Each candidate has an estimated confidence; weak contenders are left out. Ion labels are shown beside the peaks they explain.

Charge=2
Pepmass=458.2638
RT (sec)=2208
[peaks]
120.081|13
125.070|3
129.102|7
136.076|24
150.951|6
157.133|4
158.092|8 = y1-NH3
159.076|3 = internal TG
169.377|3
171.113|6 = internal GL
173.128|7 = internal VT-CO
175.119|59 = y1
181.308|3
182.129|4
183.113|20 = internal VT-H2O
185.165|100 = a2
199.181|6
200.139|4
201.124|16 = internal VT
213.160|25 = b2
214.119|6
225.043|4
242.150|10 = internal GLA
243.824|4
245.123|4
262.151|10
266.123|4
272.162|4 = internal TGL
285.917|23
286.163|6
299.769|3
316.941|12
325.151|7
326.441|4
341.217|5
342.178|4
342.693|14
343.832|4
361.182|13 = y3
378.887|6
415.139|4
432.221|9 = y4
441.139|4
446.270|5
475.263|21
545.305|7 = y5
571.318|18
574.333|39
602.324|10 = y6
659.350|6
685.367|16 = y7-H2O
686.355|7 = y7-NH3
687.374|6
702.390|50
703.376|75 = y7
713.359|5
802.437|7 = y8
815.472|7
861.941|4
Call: LVTGLAGER (confidence 90%)
PTMs: none; Formula: C39H70N12O13; Monoisotopic mass: 914.5185 Da; Intensity explained: 52%; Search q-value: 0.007; Protein match: Dynein axonemal heavy chain 2 (PTSG_02320, F2U1V3); Neutral mass: 914.513 Da

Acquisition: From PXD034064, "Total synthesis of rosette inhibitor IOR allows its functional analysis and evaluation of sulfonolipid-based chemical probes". Digested with trypsin.